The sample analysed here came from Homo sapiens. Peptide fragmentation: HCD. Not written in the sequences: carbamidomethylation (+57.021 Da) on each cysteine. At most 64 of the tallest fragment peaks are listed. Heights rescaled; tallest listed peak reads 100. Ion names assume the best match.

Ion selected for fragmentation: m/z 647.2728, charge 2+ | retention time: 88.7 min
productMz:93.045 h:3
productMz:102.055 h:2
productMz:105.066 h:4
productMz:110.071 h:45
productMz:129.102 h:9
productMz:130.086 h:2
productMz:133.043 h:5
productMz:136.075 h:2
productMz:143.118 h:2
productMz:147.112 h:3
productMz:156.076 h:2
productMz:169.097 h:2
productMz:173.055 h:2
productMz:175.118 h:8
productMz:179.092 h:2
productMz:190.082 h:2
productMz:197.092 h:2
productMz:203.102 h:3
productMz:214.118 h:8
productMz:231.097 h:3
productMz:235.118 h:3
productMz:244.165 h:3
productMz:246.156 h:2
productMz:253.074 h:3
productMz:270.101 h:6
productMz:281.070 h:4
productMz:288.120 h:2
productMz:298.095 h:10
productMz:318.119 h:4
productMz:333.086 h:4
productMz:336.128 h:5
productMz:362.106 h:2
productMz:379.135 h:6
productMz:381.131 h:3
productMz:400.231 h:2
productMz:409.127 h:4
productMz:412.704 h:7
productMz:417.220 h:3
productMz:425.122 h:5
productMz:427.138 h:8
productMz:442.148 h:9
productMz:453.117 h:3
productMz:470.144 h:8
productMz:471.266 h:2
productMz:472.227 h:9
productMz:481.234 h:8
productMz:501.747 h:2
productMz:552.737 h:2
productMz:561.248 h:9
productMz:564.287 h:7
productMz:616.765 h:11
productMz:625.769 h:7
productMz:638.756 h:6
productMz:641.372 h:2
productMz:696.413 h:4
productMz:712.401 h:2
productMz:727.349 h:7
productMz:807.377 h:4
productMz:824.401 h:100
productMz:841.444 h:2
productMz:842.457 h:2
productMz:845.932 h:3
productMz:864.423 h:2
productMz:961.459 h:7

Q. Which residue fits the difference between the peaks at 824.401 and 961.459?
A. Measured gap 137.058 versus residue mass 137.059: a match to histidine (H).

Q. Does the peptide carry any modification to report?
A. Yes. On the peptide: carbamylation on the N-terminus.

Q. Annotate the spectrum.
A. 102.055 (imm(E)); 110.071 (imm(H)); 133.043 (imm(C(cam))); 136.075 (imm(Y)); 173.055 (b1); 175.118 (y1); 235.118 (internal HP); 270.101 (internal CH-CO); 298.095 (internal CH); 333.086 (b2); 412.704 (y6²⁺); 417.220 (y3); 442.148 (a3); 470.144 (b3); 481.234 (y7²⁺); 552.737 (y8-NH3²⁺); 561.248 (y8²⁺); 564.287 (y4); 638.756 (precursor-NH3²⁺); 727.349 (y5); 807.377 (y6-NH3); 824.401 (y6); 961.459 (y7)

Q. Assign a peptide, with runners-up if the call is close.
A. [Carbamyl]-ECHPYFNQR (high, 99%)

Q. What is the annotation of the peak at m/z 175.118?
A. m/z 175.118 is assigned as y1, that is, the last residue (R), charge 1+.